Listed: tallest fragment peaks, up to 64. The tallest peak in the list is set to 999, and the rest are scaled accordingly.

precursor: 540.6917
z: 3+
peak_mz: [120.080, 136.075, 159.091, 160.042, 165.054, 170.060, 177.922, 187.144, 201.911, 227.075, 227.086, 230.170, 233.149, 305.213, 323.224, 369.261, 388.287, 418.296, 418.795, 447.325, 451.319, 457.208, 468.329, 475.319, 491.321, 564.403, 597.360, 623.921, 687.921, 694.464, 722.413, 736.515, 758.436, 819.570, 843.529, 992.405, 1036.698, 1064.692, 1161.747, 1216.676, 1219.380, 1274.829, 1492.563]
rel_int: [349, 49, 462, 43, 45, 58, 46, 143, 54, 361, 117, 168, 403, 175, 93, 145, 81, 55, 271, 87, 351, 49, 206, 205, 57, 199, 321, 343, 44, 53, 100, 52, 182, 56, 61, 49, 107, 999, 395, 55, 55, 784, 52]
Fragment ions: 233.15 y2 | 305.21 whole tag | 369.26 b1²⁺ | 418.80 b2²⁺ | 468.33 b3²⁺ | 694.46 b7²⁺ | 1036.70 a4 | 1064.69 b4 | 1161.75 b5 | 1274.83 b6
Candidate: [+304.2071]-K[+304.2071]VVEPLITL
Probability: 99%
Error: +0.9 ppm
Explained intensity: 44%
Backbone bonds with an ion: 7 of 8
Neutral mass: 1619.053 Da
Cleavage: one end was not made by the enzyme
Residues whose order the peaks leave open: T8-L9

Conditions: Proteins were cut into peptides with trypsin. Which instrument? Orbitrap Exploris 480. Fragment m/z values are singly charged equivalents where a charge could be assigned, and as recorded otherwise.